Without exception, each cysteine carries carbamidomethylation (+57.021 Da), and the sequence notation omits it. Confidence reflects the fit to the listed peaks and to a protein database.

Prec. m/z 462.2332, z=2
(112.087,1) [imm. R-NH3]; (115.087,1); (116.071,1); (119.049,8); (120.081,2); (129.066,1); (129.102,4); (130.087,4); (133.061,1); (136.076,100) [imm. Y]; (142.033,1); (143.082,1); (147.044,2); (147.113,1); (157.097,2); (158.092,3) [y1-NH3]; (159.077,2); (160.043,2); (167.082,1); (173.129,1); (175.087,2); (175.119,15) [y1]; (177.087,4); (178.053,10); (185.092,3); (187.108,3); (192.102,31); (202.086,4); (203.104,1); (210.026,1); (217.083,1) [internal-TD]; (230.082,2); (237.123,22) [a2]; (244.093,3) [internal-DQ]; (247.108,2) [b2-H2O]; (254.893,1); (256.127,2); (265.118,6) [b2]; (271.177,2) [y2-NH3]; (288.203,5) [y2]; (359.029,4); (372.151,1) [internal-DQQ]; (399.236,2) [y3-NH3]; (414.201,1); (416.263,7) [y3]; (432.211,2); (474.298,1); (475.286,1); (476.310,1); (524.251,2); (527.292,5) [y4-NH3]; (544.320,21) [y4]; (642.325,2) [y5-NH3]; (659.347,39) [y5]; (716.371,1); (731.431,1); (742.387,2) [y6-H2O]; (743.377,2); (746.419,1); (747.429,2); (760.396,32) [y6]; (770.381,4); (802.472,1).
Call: YTDQQLR [confident, 99%]
PTMs: none
Monoisotopic mass: 922.4508 Da
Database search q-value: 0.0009

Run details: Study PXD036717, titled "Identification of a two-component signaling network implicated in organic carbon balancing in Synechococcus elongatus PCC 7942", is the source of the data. The material is from Synechococcus elongatus PCC 7942 = FACHB-805. Recorded for this sample: strain: PCC 7942; material: cells; genotype: sucrose export strain (CscB-SPS); extract: streptavidin-enriched biotinylated proteins; comparison: ManS-APEX2 bait versus parent strain without fusion. Digestion of the proteins employed trypsin. The spectra were recorded on Q Exactive. Multiply charged fragments may be listed at their singly charged m/z, since the data were charge-deconvoluted.